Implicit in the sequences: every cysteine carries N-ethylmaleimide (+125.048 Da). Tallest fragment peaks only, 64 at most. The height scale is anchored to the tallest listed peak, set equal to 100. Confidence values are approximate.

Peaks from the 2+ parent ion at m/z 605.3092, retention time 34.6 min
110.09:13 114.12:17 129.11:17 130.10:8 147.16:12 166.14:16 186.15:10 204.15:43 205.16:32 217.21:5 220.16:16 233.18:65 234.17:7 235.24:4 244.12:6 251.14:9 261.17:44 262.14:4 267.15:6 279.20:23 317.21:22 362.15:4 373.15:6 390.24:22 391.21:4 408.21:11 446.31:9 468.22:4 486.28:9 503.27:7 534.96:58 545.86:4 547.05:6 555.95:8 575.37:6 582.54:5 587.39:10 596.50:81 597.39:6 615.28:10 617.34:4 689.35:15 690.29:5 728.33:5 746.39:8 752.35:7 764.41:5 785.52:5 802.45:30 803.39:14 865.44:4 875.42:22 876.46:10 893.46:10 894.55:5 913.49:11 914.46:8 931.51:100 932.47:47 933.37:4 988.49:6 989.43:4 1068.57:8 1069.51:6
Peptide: [Acetyl]-VHELNEEIGK, probability 85%; else something else, probability 15%
Precursor mass error: +0.1 ppm | Matched intensity: 73% | Backbone bonds with an ion: 9 of 9 | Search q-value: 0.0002
Peak labels: 110.09: imm(H), 114.12: a1, 129.11: y1-H2O, 147.16: y1, 186.15: y2-H2O, 204.15: y2, 251.14: a2, 261.17: b2-H2O, 279.20: b2, 317.21: y3, 390.24: b3-H2O, 408.21: b3, 446.31: y4, 503.27: b4-H2O, 534.96: y9(2+), 575.37: y5, 596.50: precursor-H2O(2+), 617.34: b5-H2O, 689.35: y6, 690.29: y6 iso1, 746.39: b6-H2O, 764.41: b6, 785.52: y7-NH3, 802.45: y7, 803.39: y7 iso1, 865.44: a7, 875.42: b7-H2O, 876.46: b7-H2O iso1, 893.46: b7, 894.55: b7 iso1, 913.49: y8-H2O, 931.51: y8, 932.47: y8 iso1, 988.49: b8-H2O, 1068.57: y9, 1069.51: y9 iso1

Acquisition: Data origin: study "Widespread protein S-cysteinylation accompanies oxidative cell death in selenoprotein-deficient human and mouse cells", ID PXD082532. The study covers Homo sapiens and Mus musculus. Conditions of this sample: extract: in-gel tryptic digest. Proteins were proteolysed with trypsin. Instrument and fragmentation method: Orbitrap Fusion Lumos, HCD. Fragment tolerance: 0.5 m/z.